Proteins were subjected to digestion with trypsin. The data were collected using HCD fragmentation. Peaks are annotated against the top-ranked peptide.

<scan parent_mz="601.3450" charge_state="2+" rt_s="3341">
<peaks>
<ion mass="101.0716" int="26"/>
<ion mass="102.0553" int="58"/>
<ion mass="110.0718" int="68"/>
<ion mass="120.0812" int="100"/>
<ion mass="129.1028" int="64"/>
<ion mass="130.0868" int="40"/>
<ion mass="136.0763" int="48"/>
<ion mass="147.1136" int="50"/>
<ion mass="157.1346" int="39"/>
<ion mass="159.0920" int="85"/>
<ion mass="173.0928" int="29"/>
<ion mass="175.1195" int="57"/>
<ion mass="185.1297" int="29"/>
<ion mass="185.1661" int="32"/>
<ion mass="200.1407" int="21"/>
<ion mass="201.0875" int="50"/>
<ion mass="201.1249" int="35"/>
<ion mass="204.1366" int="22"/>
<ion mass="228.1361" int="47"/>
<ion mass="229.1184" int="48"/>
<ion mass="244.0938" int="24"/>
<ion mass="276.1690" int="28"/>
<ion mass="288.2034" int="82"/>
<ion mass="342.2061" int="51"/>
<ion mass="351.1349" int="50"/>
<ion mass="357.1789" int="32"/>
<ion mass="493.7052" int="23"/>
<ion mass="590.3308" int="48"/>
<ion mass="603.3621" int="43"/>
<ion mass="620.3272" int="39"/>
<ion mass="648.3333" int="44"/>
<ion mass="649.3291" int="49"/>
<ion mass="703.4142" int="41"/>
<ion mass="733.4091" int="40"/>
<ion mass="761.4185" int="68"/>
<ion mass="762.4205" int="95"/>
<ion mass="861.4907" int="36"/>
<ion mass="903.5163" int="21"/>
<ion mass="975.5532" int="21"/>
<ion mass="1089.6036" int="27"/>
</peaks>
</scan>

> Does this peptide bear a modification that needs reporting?
No, nothing to report.

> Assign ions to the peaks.
288.2034,y2
761.4185,y7
175.1195,y1
342.2061,b3
229.1184,b2
648.3333,y6
201.1249,a2

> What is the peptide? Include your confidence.
* LDLVLASSDIR, 99%

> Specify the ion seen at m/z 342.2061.
Peak at m/z 342.2061, assigned b3: the first 3 residues (LDL), charge 1+.